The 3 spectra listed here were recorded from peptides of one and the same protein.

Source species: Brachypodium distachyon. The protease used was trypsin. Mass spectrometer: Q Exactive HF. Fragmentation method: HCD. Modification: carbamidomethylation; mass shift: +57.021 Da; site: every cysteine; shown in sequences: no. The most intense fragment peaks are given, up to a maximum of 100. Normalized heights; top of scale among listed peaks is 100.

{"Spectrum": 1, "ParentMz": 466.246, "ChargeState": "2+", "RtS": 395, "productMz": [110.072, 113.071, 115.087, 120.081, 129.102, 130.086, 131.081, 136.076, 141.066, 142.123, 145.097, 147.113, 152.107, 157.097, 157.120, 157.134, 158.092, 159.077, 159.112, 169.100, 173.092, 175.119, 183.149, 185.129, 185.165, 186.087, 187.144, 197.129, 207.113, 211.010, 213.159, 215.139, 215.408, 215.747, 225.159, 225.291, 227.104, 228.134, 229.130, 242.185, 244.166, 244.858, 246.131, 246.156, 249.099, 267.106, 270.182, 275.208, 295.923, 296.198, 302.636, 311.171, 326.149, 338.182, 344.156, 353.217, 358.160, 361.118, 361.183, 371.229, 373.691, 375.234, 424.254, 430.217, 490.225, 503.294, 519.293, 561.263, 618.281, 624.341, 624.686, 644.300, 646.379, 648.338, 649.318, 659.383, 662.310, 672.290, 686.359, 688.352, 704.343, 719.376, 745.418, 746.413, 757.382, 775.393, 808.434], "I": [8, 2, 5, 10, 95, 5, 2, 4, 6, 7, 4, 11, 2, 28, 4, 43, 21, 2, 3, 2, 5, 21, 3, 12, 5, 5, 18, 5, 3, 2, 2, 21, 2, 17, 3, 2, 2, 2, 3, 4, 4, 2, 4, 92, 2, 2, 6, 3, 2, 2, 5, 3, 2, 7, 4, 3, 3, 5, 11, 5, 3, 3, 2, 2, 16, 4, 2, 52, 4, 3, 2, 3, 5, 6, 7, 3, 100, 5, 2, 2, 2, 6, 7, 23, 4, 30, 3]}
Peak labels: 175.119 [y1 +R]; 246.156 [y2 +A]; 361.183 [y3 +D]; 490.225 [y4 +E]; 561.263 [y5 +A]; 662.310 [y6 +T]; 775.393 [y7 +I]; 157.097 [b2 +GV]; 270.182 [b3 +I]; 371.229 [b4 +T]; 158.092 [y1-NH3]; 229.130 [y2-NH3]; 344.156 [y3-NH3]; 644.300 [y6-H2O]; 353.217 [b4-H2O]; 424.254 [b5-H2O]; 129.102 [a2]; 242.185 [a3]; 145.097 [internal TA-CO]; 173.092 [internal TA]; 185.165 [internal VI-CO]; 187.144 [internal IT-CO]; 197.129 [internal IT-H2O]; 213.159 [internal VI]; 215.139 [internal IT]
Match: GVITAEDAR
Match probability: 0.99
Also possible: none close

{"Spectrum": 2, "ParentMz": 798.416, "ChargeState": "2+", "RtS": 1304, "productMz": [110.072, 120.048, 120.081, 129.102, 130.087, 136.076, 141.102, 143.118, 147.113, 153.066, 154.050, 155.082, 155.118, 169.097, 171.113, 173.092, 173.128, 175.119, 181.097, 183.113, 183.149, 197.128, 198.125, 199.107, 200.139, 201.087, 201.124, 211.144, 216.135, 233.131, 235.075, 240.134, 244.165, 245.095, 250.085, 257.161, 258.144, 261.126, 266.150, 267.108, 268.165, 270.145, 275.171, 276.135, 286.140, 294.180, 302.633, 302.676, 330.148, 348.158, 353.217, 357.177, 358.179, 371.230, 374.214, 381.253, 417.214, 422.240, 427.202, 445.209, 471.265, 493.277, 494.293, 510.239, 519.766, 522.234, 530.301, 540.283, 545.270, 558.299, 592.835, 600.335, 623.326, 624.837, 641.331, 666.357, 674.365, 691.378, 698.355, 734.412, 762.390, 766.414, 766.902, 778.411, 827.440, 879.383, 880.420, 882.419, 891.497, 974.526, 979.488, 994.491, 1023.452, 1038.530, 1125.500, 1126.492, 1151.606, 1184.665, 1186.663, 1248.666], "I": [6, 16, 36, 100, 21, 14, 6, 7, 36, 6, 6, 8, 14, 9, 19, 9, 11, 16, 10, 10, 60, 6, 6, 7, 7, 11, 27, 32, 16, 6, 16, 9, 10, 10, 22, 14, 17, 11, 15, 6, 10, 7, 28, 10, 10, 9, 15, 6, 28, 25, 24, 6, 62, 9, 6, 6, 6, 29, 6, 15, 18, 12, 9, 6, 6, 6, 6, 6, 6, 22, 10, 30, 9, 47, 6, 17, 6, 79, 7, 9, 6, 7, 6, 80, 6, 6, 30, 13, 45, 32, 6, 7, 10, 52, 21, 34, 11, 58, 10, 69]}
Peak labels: 147.113 [y1 +K]; 275.171 [y2 +Q]; 422.240 [y3 +F]; 493.277 [y4 +A]; 691.378 [y6 +PT]; 778.411 [y7 +S]; 891.497 [y8 +I]; 1038.530 [y9 +M(+15.99)]; 519.766 [y9 2+]; 1151.606 [y10 +I]; 1248.666 [y11 +P]; 624.837 [y11 2+]; 698.355 [y12 2+ +M(+15.99)]; 201.124 [b2 +IS]; 348.158 [b3 +M(+15.99)]; 445.209 [b4 +P]; 558.299 [b5 +I]; 129.102 [y1-H2O]; 130.087 [y1-NH3]; 257.161 [y2-H2O]; 258.144 [y2-NH3]; 974.526 [y9-CH4SO]; 1184.665 [y11-CH4SO]; 592.835 [y11-CH4SO 2+]; 666.357 [y12-CH4SO 2+]; 183.113 [b2-H2O]; 330.148 [b3-H2O]; 427.202 [b4-H2O]; 540.283 [b5-H2O]; 641.331 [b6-CH4SO]; 173.128 [a2]; 417.214 [a4]; 530.301 [a5]; 766.414 [prec-CH4SO 2+]; 155.082 [internal TA-H2O]; 171.113 [internal PT-CO]; 173.092 [internal TA]; 181.097 [internal PT-H2O]; 183.149 [internal PI-CO]; 199.107 [internal PT]; 211.144 [internal PI]; 233.131 [internal IM(+15.99)-CO]; 235.075 [internal SM(+15.99)]; 245.095 [internal M(+15.99)P]; 261.126 [internal IM(+15.99)]; 270.145 [internal PTA]; 276.135 [internal FQ]; 286.140 [internal SPT]; 357.177 [internal SPTA]; 358.179 [internal M(+15.99)PI]; 374.214 [internal IM(+15.99)I]; 471.265 [internal PIM(+15.99)I]; 545.270 [internal PTAFQ]; 120.081 [immonium F]
Match: ISM(+15.99)PIM(+15.99)ISPTAFQK
Match probability: 0.99
Also possible: none close

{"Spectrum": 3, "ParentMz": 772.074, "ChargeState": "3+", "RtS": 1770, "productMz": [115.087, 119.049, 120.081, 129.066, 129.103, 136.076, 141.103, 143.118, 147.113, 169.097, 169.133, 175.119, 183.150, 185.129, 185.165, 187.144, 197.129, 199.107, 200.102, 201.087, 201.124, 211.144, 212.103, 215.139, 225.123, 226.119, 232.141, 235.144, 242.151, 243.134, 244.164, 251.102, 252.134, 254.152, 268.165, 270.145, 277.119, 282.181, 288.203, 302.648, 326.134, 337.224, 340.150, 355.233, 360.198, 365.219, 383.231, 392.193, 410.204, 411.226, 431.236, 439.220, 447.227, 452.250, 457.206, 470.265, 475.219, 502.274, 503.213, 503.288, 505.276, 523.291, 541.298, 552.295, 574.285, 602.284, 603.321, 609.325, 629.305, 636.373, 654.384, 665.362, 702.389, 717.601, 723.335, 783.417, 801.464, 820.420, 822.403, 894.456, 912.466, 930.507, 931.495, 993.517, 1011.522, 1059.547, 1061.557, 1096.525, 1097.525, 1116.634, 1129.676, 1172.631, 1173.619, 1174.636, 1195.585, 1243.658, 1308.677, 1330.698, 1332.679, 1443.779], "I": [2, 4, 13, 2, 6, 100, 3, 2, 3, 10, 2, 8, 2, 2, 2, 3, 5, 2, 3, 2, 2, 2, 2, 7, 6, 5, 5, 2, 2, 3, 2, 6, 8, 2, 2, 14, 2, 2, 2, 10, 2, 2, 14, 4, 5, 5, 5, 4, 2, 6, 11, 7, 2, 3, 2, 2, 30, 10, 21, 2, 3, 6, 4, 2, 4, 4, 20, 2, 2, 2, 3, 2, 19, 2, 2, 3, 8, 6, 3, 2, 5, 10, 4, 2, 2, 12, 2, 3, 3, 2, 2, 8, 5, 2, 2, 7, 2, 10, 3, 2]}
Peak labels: 175.119 [y1 +R]; 232.141 [y2 +G]; 360.198 [y3 +Q]; 431.236 [y4 +A]; 502.274 [y5 +A]; 603.321 [y6 +T]; 702.389 [y7 +V]; 801.464 [y8 +V]; 930.507 [y9 +E]; 1059.547 [y10 +E]; 1172.631 [y11 +L]; 1243.658 [y12 +A]; 1330.698 [y13 +S]; 1443.779 [y14 +I]; 225.123 [b2 +(-17.03)-QL]; 340.150 [b3 +D]; 503.213 [b4 +Y]; 602.284 [b5 +V]; 197.129 [a2]; 475.219 [a4]; 574.285 [a5]; 141.103 [internal PA-CO]; 169.097 [internal PA]; 185.129 [internal AL]; 187.144 [internal TI-CO]; 200.102 [internal AQ]; 201.124 [internal IS]; 215.139 [internal TI]; 243.134 [internal LE]; 252.134 [internal PAT-H2O]; 268.165 [internal VPA]; 270.145 [internal PAT]; 383.231 [internal PATI]; 470.265 [internal PATIS]; 541.298 [internal PATISA]; 136.076 [immonium Y]
Match: (-17.03)-QLDYVPATISALEEVVTAAQGR
Match probability: 0.99
Also possible: none close

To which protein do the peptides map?
(S)-2-hydroxy-acid oxidase (LOC100842068, I1GMI4).

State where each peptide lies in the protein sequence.
ISMPIMISPTAFQK (70-83), GVITAEDAR (232-240), QLDYVPATISALEEVVTAAQGR (259-280).

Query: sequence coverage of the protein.
Of 369 residues, they cover 45 (12%).